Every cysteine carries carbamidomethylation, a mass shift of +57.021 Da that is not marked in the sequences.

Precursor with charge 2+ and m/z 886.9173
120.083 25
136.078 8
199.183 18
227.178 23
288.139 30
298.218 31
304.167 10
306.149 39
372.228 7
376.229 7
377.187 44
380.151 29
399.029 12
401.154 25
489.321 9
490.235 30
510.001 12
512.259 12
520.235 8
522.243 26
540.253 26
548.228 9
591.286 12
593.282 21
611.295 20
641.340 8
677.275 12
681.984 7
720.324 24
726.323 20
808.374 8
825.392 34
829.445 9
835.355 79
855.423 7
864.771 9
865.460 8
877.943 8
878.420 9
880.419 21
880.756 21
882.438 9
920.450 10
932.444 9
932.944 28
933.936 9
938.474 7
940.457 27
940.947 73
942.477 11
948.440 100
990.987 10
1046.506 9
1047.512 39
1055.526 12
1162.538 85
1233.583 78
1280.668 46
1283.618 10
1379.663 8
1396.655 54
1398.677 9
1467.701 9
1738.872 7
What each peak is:
- 304.167: y2 +ER
- 490.235: y4 +GE
- 591.286: y5 +T
- 720.324: y6 +E
- 835.355: y7 +D
- 948.440: y8 +L
- 1047.512: y9 +V
- 1233.583: y10 +W
- 1396.655: y11 +Y
- 1467.701: y12 +A
- 306.149: b3 +SFA
- 377.187: b4 +A
- 540.253: b5 +Y
- 726.323: b6 +W
- 825.392: b7 +V
- 938.474: b8 +L
- 1283.618: b11 +DET
- 288.139: b3-H2O
- 522.243: b5-H2O
- 512.259: a5
- 878.420: parent-NH3^2
- 120.083: imm. F
- 136.078: imm. Y
Putative peptide: SFAAYWVLDETGEER (confidence 0.45); SFAYAWVLDETGEER (confidence 0.25)
Two adjacent residues could be the other way round.
Measured neutral mass: 1771.820 Da

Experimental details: Species: Homo sapiens. The fragmentation method was HCD.